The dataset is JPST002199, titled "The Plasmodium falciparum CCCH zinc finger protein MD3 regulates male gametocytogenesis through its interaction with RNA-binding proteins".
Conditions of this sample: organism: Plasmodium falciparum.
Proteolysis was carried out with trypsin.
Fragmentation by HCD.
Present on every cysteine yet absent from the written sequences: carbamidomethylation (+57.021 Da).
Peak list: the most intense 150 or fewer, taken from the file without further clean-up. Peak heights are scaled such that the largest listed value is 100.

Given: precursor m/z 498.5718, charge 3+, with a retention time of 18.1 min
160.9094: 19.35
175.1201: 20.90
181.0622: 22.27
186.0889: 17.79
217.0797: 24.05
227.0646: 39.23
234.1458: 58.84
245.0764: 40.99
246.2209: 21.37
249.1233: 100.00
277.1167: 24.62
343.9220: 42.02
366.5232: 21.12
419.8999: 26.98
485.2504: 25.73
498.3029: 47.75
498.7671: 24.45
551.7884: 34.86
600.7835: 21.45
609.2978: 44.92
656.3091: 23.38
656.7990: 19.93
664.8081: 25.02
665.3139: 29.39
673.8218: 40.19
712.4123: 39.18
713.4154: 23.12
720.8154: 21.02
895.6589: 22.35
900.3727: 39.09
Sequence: FEDENFKVNHSK
Match confidence: almost certain, 99%
Other candidates: none found
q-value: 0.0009
Measured neutral mass: 1492.694 Da
Peaks accounted for: a2 at 249.1233; y2 at 234.1458; y10²⁺ at 609.2978; int ED at 245.0764; y11²⁺ at 673.8218; y6 at 712.4123; y9²⁺ at 551.7884; y11-NH3²⁺ at 665.3139; y4 at 485.2504; b2 at 277.1167; y6 13C at 713.4154; y10-NH3²⁺ at 600.7835